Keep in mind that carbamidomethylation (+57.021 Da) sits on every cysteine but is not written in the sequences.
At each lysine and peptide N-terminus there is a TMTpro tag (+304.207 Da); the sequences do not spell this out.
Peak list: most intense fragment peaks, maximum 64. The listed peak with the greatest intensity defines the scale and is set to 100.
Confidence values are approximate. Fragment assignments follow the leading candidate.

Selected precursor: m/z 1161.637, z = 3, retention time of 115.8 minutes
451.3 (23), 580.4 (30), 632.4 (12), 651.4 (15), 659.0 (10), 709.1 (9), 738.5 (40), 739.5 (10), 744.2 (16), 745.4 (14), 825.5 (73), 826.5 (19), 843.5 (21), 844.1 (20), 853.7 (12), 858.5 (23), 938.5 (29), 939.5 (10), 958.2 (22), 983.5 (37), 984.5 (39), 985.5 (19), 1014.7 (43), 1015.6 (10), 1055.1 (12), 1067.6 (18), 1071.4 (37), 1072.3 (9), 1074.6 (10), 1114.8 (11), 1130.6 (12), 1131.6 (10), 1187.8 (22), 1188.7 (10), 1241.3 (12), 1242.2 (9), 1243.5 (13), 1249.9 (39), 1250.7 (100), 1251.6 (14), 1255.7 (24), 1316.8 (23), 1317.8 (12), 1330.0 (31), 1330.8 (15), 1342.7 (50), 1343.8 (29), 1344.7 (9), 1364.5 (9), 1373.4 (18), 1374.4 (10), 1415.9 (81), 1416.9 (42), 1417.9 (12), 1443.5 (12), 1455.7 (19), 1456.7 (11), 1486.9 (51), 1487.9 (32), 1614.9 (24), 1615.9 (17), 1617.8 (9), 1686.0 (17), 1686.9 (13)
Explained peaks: y1+ +K 451.3, y2+ +E 580.4, y3+ +A 651.4, y4+ +S 738.5, y5+ +S 825.5, y6+ +I 938.5, y7+ +E 1067.6, y9+ +ST 1255.7, y10+ +S 1342.7, y11+ +I 1455.7, b3+ +DLV 632.4, b5+ +LL 858.5, b7+ +SE 1074.6, b8+ +I 1187.8, b9+ +E 1316.8, b9++ 659.0, b10+ +V 1415.9, b11+ +A 1486.9, b12+ +Q 1614.9, b13+ +A 1686.0, b13++ 843.5, b15++ +ND 958.2, b16++ +I 1014.7, b17++ +I 1071.4, b18++ +S 1114.8, b22++ 1330.0, b23++ +S 1373.4, b23-H2O++ 1364.5, y4+ isotope 739.5, y5+ isotope 826.5, y6+ isotope 939.5, b8+ isotope 1188.7, b9+ isotope 1317.8, y10+ isotope 1343.8, y11+ isotope 1456.7, b11+ isotope 1487.9, b12+ isotope 1615.9, b13+ isotope 1686.9
Ranked matches: {"DLVLLSEIEVAQANDIISSTEISSAEK": "confident"}
Mods: only the fixed ones
Taxon: Homo sapiens
Residues whose order the peaks leave open: D1-V3, S6-E7, N14-D15, S19-T20

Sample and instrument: The analysed material came from Homo sapiens. Conditions of this sample: material: retina (macular punch inferior to fovea); mixed in multiplex: post-mortem interval 12 h and 18 h, 7 donors; fraction: high pH fraction 26% acetonitrile. Proteins were subjected to digestion with trypsin. Acquisition details: instrument Orbitrap Eclipse, fragmentation CID. Fragment m/z values are accurate only to about 0.5.